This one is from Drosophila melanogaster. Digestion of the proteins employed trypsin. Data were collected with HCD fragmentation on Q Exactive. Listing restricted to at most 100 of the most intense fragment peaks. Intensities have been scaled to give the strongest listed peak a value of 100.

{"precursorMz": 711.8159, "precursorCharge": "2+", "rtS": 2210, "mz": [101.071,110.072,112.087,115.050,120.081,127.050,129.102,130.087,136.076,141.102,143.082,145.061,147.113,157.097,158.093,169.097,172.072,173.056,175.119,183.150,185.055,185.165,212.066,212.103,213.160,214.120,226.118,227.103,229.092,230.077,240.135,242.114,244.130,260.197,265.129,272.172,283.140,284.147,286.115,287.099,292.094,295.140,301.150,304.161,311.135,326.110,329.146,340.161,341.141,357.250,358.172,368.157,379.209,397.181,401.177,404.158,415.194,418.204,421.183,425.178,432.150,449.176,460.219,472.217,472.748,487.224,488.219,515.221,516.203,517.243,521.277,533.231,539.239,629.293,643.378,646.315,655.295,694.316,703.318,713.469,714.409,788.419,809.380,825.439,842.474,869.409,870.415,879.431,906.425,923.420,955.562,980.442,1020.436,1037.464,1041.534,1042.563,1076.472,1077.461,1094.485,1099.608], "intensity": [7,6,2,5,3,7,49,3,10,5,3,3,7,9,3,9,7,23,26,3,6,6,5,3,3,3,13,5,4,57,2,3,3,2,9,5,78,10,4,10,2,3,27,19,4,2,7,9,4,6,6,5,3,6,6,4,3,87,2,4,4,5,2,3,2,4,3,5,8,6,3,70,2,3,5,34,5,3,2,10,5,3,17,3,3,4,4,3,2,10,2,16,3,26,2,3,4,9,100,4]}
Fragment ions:
175.12  y1
304.16  y2
418.20  y3
533.23  y4
646.32  y5
809.38  y6
923.42  y7
980.44  y8
1037.46  y9
1094.49  y10
173.06  b2
230.08  b3
329.15  b4
158.09  y1-NH3
401.18  y3-NH3
515.22  y4-H2O
516.20  y4-NH3
629.29  y5-NH3
1020.44  y9-NH3
1076.47  y10-H2O
1077.46  y10-NH3
539.24  y10-NH3²⁺
212.07  b3-H2O
311.14  b4-H2O
368.16  b5-H2O
425.18  b6-H2O
145.06  a2
301.15  a4
115.05  int. GG
129.10  int. GV-CO
157.10  int. GV
172.07  int. GN
214.12  int. GVG
229.09  int. GGN
286.12  int. GGGN
112.09  imm R-NH3
136.08  imm Y
Peptide: GDGVGGGNYLN(+0.98)NER
Confidence: near certain, 98%
Chemical formula: C57H87N19O24 | Calculated mass: 1421.6171 Da | Matched intensity: 66% | Source protein: Splicing factor U2af 38 kDa subunit (U2af38, Q94535) | Position in protein: 222-235 | Protein's organism: Drosophila melanogaster | Residues whose order the peaks leave open: G1-D2